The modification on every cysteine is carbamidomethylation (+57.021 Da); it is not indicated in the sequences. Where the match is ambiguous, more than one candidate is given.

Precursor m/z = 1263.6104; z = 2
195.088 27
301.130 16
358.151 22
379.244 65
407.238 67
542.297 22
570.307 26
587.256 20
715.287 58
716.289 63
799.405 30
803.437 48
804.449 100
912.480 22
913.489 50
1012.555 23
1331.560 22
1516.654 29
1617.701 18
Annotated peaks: 715.287 -> y6; 407.238 -> b4; 799.405 -> b7; 379.244 -> a4; 358.151 -> int. GHY
Suggested sequence: VIGHYTQLVWAETEAIGCGYMK (uncertain, 60%) or something else (uncertain, 40%)
Measured neutral mass: 2525.206 Da

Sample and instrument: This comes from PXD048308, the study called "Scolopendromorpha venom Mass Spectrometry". Conditions of this sample: organism: Hemiscolopendra marginata; material: whole venom; extract: tryptic digest with spiked E. coli protein standards. Enzyme used for proteolysis: trypsin. Run on Q Exactive HF.